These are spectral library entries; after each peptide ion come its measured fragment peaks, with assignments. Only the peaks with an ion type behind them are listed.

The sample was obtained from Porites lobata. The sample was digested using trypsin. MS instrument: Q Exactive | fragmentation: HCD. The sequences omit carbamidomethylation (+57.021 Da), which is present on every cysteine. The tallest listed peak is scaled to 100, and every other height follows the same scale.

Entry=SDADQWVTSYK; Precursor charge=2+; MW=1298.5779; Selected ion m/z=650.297
|M/Z|Relative intensity|Annotation|
|:-:|:-:|:-:|
|101.071|14|imm(Q)|
|129.102|10|y1-H2O|
|130.086|9|y1-NH3|
|136.076|15|imm(Y)|
|147.113|25|y1|
|159.076|9|int DA-CO|
|159.091|5|imm(W)|
|175.071|35|a2|
|187.071|15|int DA|
|203.066|100|b2|
|244.093|10|int DQ|
|251.102|6|int SY|
|256.093|7|b3-H2O|
|274.103|24|b3|
|310.176|23|y2|
|315.129|11|int ADQ|
|371.119|10|b4-H2O|
|389.130|16|b4|
|397.208|32|y3|
|447.230|8|y7-H2O++|
|498.256|68|y4|
|499.177|5|b5-H2O|
|517.190|5|b5|
|597.324|41|y5|
|783.403|54|y6|
|894.435|17|y7-NH3|
|911.462|18|y7|
|1026.489|29|y8|
|1097.525|19|y9|
Confidence in the match: high, 99%

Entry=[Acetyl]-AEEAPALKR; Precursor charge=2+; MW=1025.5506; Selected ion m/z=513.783
|M/Z|Relative intensity|Annotation|
|:-:|:-:|:-:|
|84.045|13|imm(E-H2O)|
|84.081|8|imm(K-NH3)|
|86.061|13|a1|
|86.097|38|imm(L/I)|
|102.055|51|imm(E)|
|114.055|40|b1|
|169.097|7|int AP|
|175.119|33|y1|
|231.098|7|int EE-CO|
|241.082|13|int EE-H2O|
|243.097|51|b2|
|259.092|37|int EE|
|292.697|27|y5++|
|328.216|13|y6++|
|372.140|50|b3|
|383.731|7|y7-H2O++|
|448.254|19|y8-H2O++|
|584.388|100|y5|
|655.424|32|y6|
|784.469|18|y7|
Confidence in the match: high, 99%

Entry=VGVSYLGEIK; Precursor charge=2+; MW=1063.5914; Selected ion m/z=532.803
|M/Z|Relative intensity|Annotation|
|:-:|:-:|:-:|
|84.045|8|imm(E-H2O)|
|84.081|9|imm(K-NH3)|
|86.097|100|imm(L/I)|
|102.055|8|imm(E)|
|129.102|34|a2|
|130.086|11|y1-NH3|
|136.076|29|imm(Y)|
|147.113|23|y1|
|157.097|34|b2|
|159.113|7|int VS-CO|
|187.108|10|int VS|
|215.139|14|int EI-CO|
|243.134|8|int EI|
|256.165|6|b3|
|260.197|17|y2|
|300.155|9|int LGE|
|446.261|19|y4|
|559.344|14|y5|
|722.409|14|y6|
|809.439|44|y7|
|908.509|8|y8|
|965.530|21|y9|
Confidence in the match: high, 99%